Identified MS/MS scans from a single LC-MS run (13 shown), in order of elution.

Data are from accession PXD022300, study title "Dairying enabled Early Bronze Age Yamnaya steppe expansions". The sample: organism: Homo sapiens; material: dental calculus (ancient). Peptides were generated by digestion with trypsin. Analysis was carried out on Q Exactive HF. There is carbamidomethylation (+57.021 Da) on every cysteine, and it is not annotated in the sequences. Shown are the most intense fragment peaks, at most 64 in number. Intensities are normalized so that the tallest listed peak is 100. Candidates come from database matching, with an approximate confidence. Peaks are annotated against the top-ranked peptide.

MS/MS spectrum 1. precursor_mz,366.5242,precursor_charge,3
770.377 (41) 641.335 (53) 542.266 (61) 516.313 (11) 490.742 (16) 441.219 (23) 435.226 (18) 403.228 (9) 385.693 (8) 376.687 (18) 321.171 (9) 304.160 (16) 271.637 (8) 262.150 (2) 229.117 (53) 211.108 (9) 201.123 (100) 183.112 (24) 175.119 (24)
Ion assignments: 175.119 y1 +R; 304.160 y2 +E; 441.219 y3 +H; 542.266 y4 +T; 271.637 y4 2+; 641.335 y5 +V; 321.171 y5 2+; 770.377 y6 +E; 385.693 y6 2+; 435.226 y7 2+ +V; 229.117 b2 +VE; 376.687 y6-H2O 2+; 490.742 y8-H2O 2+; 211.108 b2-H2O; 201.123 a2
Proposed peptides:
#1 VEVEVTHER (99%)
Modifications: none | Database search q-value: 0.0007 | Observed mass: 1096.551 Da | Order not shown by the fragments: V1-E2

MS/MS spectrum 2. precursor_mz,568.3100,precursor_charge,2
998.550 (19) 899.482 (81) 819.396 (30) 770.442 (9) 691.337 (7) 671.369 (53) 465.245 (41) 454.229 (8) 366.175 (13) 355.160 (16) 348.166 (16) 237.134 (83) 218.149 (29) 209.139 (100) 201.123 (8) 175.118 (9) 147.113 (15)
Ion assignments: 147.113 y1 +K; 218.149 y2 +A; 671.369 y6; 770.442 y7 +V; 899.482 y8 +E; 998.550 y9 +V; 237.134 b2 +HV; 366.175 b3 +E; 465.245 b4 +V; 691.337 b6 +PE; 819.396 b7 +Q; 201.123 y2-NH3; 348.166 b3-H2O; 209.139 a2; 355.160 int PEQ; 454.229 int VPEQ
Proposed peptides:
#1 HVEVPEQVAK (99%)
Modifications: none | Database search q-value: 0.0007 | Observed mass: 1134.605 Da | Order not shown by the fragments: P5-E6

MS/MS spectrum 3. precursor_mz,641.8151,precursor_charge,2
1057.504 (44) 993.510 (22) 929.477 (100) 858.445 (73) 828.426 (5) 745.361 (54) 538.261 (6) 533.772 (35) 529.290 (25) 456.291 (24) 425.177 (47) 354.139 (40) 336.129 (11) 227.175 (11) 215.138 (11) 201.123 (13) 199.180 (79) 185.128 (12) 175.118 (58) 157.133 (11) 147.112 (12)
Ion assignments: 175.118 y1 +R; 529.290 y4 +PAW; 745.361 y6 +SE; 858.445 y7 +L; 929.477 y8 +A; 533.772 y9 2+ +H; 354.139 b3 +DTH; 425.177 b4 +A; 538.261 b5 +L; 336.129 b3-H2O; 157.133 int AL-CO; 185.128 int AL; 201.123 int LS
Proposed peptides:
#1 DTHALSEPAWR (99%)
Modifications: none | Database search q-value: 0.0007 | Observed mass: 1281.616 Da | Order not shown by the fragments: D1-T2, S6-E7, P8-W10

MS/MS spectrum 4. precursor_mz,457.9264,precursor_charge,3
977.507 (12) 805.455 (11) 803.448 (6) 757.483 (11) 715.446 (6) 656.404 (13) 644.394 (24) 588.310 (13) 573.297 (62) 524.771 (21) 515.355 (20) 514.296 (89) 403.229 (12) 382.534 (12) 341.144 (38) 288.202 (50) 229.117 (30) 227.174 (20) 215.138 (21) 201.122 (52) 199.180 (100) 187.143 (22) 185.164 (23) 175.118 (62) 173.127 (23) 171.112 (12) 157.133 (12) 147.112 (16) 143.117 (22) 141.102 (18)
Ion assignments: 175.118 y1 +R; 288.202 y2 +I; 514.296 y4 +PE; 805.455 y6 +YK; 403.229 y6 2+; 977.507 y8 +GD; 524.771 y9 2+ +A; 573.297 y10 2+ +P; 382.534 y10 3+; 227.174 b2 +IL; 199.180 a2; 341.144 int PAGD
Proposed peptides:
#1 ILPAGDYKPEIR (99%)
Modifications: none | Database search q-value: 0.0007 | Observed mass: 1370.757 Da | Order not shown by the fragments: G5-D6, Y7-K8, P9-E10

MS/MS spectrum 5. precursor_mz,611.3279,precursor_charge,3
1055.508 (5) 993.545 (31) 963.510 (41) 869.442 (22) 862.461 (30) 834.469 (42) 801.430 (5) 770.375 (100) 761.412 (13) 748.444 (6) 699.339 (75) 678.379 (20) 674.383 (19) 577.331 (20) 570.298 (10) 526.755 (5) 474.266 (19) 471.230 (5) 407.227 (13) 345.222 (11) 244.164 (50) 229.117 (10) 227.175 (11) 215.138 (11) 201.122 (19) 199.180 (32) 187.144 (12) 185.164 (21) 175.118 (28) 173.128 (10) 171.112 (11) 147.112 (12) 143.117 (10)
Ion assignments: 147.112 y1 +K; 244.164 y2 +P; 407.227 y3 +Y; 577.331 y5 +GL; 678.379 y6 +T; 834.469 y8 +GV; 963.510 y9 +E; 471.230 b5; 570.298 b6 +V; 699.339 b7 +E; 770.375 b8 +A; 869.442 b9 +V; 1055.508 b11 +EG; 143.117 int AV-CO; 171.112 int AV; 173.128 int VT-CO; 201.122 int VT; 229.117 int EV
Proposed peptides:
#1 RAGGEVEAVEGVTGLYPK (90%)
Modifications: none | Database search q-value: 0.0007 | Observed mass: 1830.962 Da | Order not shown by the fragments: R1-E5, G14-L15

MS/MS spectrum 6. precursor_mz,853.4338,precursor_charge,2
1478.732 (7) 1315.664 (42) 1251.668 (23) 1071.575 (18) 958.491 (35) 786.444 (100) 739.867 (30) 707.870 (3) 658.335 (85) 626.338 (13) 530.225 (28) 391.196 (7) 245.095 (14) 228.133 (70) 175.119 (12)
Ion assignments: 175.119 y1 +R; 786.444 y7; 958.491 y9 +GD; 1071.575 y10 +L; 1315.664 y12 +PM[Oxidation]; 658.335 y12 2+; 1478.732 y13 +Y; 739.867 y13 2+; 228.133 b2 +VQ; 391.196 b3 +Y; 1251.668 y12-CH4SO; 626.338 y12-CH4SO 2+; 707.870 y13-CH4SO 2+; 245.095 int PM[Oxidation]; 530.225 int PM[Oxidation]LGD
Proposed peptides:
#1 VQYPM[Oxidation]LGDPTTQLAR (90%)
Modifications: oxidation on M5 | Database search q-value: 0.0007 | Observed mass: 1704.853 Da | Order not shown by the fragments: V1-Q2, P4-M5, G7-D8, P9-A14

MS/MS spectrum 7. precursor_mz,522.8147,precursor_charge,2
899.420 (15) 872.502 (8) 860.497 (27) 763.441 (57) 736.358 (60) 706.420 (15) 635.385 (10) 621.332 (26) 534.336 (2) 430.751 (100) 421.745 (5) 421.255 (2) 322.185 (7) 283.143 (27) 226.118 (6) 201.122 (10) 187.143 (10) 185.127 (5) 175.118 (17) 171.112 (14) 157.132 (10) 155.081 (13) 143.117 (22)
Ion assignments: 175.118 y1 +R; 421.255 y3 +FV; 534.336 y4 +L; 635.385 y5 +T; 706.420 y6 +A; 763.441 y7 +G; 860.497 y8 +P; 430.751 y8 2+; 185.127 b2 +LA; 421.745 y8-H2O 2+; 157.132 a2; 155.081 int PG; 226.118 int APG
Proposed peptides:
#1 LAPGATLFVR (99%)
Modifications: none | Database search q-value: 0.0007 | Observed mass: 1043.615 Da | Order not shown by the fragments: L1-A2, F8-V9

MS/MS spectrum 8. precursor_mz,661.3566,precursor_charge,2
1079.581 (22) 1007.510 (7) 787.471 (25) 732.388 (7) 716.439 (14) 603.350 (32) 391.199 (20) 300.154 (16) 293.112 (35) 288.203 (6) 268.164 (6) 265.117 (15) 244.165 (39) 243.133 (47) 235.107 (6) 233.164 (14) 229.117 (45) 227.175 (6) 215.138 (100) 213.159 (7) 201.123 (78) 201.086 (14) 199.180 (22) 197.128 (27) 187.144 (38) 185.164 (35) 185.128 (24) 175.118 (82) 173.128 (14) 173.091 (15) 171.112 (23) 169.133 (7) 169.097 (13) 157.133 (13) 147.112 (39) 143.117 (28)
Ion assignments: 147.112 y1 +K; 244.165 y2 +P; 391.199 y3 +M[Oxidation]; 603.350 y5 +LV; 716.439 y6 +I; 787.471 y7 +A; 1079.581 y9 +YE; 243.133 b2 +EI; 215.138 a2
Proposed peptides:
#1 EIYEAILVM[Oxidation]PK (99%)
Modifications: oxidation on M9 | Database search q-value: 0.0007 | Observed mass: 1320.699 Da | Order not shown by the fragments: E1-I2, Y3-E4, L7-V8

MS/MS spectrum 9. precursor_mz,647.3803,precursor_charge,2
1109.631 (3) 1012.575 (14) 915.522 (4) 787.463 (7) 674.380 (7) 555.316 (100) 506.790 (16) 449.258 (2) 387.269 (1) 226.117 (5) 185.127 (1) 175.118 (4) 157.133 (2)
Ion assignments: 175.118 y1 +R; 387.269 y3 +VL; 674.380 y6 +SAE; 787.463 y7 +I; 915.522 y8 +Q; 1012.575 y9 +P; 506.790 y9 2+; 1109.631 y10 +P; 555.316 y10 2+; 185.127 b2 +LA; 449.258 y8-H2O 2+; 157.133 a2; 226.117 int PQ
Proposed peptides:
#1 LAPPQISAEVLR (99%)
Modifications: none | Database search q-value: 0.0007 | Observed mass: 1292.746 Da | Order not shown by the fragments: L1-A2, S7-E9, V10-L11

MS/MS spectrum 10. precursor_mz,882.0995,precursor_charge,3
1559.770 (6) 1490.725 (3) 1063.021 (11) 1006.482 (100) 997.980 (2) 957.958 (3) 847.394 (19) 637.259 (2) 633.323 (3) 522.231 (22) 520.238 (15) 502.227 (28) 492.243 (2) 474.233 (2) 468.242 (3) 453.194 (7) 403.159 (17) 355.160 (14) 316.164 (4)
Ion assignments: 522.231 y4; 637.259 y5 +D; 847.394 y7 +PI; 1559.770 y14; 957.958 y17 2+ +PEE; 1006.482 y18 2+ +P; 1063.021 y19 2+ +I; 520.238 b5; 633.323 b6 +I; 403.159 b4-H2O; 502.227 b5-H2O; 492.243 a5; 453.194 int PPEE
Proposed peptides:
#1 ADFSVIPPEEPATSEKVPIDSEMR (90%)
Modifications: none | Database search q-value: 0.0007 | Observed mass: 2643.277 Da | Order not shown by the fragments: A1-V5, P8-E10, P11-V17, P18-I19, S21-R24

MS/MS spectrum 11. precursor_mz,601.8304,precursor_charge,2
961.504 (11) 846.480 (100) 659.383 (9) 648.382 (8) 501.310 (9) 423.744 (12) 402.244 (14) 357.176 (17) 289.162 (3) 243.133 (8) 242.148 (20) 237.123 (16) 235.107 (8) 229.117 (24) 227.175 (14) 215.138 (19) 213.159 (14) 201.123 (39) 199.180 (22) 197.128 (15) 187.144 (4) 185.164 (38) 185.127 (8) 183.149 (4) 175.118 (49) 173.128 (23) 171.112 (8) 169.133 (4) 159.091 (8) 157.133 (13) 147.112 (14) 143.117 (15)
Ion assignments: 175.118 y1 +R; 289.162 y3 +GG; 402.244 y4 +I; 501.310 y5 +V; 648.382 y6 +F; 846.480 y8 +PT; 423.744 y8 2+; 961.504 y9 +D; 242.148 b3 +AGL; 357.176 b4 +D; 143.117 int GL-CO; 171.112 int GL; 185.164 int VI-CO; 201.123 int LD-CO; 213.159 int VI; 229.117 int LD
Proposed peptides:
#1 AGLDPTFVIGGR (99%)
Modifications: none | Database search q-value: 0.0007 | Observed mass: 1201.646 Da | Order not shown by the fragments: A1-L3, P5-T6

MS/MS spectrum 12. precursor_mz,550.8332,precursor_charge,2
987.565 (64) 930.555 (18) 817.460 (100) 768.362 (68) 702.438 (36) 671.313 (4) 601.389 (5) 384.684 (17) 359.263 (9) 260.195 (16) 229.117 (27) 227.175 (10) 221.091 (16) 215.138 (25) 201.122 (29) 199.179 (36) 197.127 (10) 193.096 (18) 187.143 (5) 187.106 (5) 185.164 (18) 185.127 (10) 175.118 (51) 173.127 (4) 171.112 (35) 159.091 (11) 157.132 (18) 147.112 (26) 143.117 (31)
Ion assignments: 147.112 y1 +K; 260.195 y2 +L; 359.263 y3 +V; 601.389 y5 +LE; 702.438 y6 +T; 817.460 y7 +D; 987.565 y9 +GI; 171.112 b2 +IG; 143.117 a2; 187.143 int TL-CO; 197.127 int TL-H2O; 201.122 int ID-CO; 215.138 int TL; 229.117 int ID
Proposed peptides:
#1 IGIDTLEVLK (99%)
Modifications: none | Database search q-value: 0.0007 | Observed mass: 1099.652 Da | Order not shown by the fragments: L6-E7

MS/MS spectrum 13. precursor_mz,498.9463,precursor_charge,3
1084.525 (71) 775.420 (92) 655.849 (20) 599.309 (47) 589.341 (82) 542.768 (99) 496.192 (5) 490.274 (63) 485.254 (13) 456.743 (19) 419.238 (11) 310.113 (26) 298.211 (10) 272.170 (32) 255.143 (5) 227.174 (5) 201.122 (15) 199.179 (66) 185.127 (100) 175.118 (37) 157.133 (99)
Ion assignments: 175.118 y1 +R; 272.170 y2 +P; 419.238 y3 +F; 490.274 y4 +A; 589.341 y5 +V; 775.420 y6 +W; 456.743 y7 2+ +H; 485.254 y8 2+ +G; 1084.525 y9 +D; 542.768 y9 2+; 599.309 y10 2+ +I; 655.849 y11 2+ +L; 185.127 b2 +LA; 298.211 b3 +L; 255.143 y2-NH3; 157.133 a2; 199.179 int LI-CO; 227.174 int LI; 310.113 int DGH; 496.192 int DGHW
Proposed peptides:
#1 LALIDGHWVAFPR (99%)
Modifications: none | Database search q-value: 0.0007 | Observed mass: 1493.817 Da | Order not shown by the fragments: L1-A2